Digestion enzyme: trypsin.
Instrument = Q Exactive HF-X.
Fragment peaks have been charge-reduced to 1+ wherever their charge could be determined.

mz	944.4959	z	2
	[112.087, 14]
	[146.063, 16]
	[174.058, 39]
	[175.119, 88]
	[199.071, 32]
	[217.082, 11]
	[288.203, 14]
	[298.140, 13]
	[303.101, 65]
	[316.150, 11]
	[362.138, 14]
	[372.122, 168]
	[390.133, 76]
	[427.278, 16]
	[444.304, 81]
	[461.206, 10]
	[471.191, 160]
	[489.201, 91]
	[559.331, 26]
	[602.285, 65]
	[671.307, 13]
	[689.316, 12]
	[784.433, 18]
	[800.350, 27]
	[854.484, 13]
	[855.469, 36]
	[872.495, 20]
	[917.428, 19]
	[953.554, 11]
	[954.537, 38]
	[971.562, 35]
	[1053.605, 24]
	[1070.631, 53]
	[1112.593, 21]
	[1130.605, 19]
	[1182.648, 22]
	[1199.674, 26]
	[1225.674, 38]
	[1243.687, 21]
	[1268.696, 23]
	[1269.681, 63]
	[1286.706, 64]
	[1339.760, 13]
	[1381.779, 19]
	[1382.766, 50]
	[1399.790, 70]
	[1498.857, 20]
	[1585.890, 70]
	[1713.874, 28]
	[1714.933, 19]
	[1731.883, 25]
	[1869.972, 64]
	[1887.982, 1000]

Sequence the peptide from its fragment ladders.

The precursor appears at m/z 944.4959 with charge 2+; its neutral mass is 1886.977 Da.

Series: y; read from: C-terminus; start: water plus a proton (19.018):
y1 175.119: +156.101 = R
y3 444.304: +269.185 = perhaps L/I + R (order unknown)
y4 559.331: +115.027 = D
y 872.495: +313.164 = a gap that this step does not resolve
y 971.562: +99.067 = V
y 1070.631: +99.069 = V
y 1199.674: +129.043 = E
y 1286.706: +87.032 = S
y 1399.790: +113.084 = L/I
y 1498.857: +99.067 = V
y 1585.890: +87.033 = S
y 1714.933: +129.043 = E
Subtracting the last y ion from MH+: 173.05 = M with the terminal +42.01

b-ion series, N-terminus onward, starting at 1.007 (a proton):
b1 174.058: +173.051 = M with the terminal +42.01
b2 303.101: +129.043 = E
b3 390.133: +87.032 = S
b4 489.201: +99.068 = V
b5 602.285: +113.084 = L/I
b6 689.316: +87.031 = S
b8 917.428: +228.112 = perhaps D + L/I, or E + V, or M + P (order unknown)
b 1713.874: +796.446 = a gap that this step does not resolve
The last b ion falls 156.10 short of MH+ minus water, which corresponds to R

These steps get as far as [+42.0106]-MESVLSEVV[gap 313.164]D[gap 269.185]R, leaving the gaps open. Mass does not tell L from I, so L stands for either.

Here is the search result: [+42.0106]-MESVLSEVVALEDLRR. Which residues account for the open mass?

313.164: ALE, 313.164 by calculation
269.185: LR, 269.185 by calculation
Total: 1886.977 Da calculated, 1886.977 Da from the precursor.

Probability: 99%
Peak annotations: parent = 1887.982, b3-H2O = 372.122, b4-H2O = 471.191, b4 = 489.201, y1 = 175.119, y3 = 444.304, b3 = 390.133, y12 = 1399.790, y14 = 1585.890, b2 = 303.101, b5 = 602.285, y11 = 1286.706, y11-NH3 = 1269.681, y9 = 1070.631, y12-NH3 = 1382.766, b1 = 174.058, y8-NH3 = 954.537, y7-NH3 = 855.469, y8 = 971.562, int ES-H2O = 199.071, b15 = 1713.874, b7-H2O = 800.350, y4 = 559.331, y10 = 1199.674, y9-NH3 = 1053.605, y11-H2O = 1268.696, y10-NH3 = 1182.648, y7 = 872.495, y13 = 1498.857, y12-H2O = 1381.779, y15 = 1714.933, b8 = 917.428, y6-NH3 = 784.433, a1 = 146.063, y3-NH3 = 427.278, a3 = 362.138, imm(R-NH3) = 112.087, y7-H2O = 854.484, b6-H2O = 671.307, int ESV-H2O = 298.140, b6 = 689.316, int ES = 217.082, int ESV = 316.150, y8-H2O = 953.554, a4 = 461.206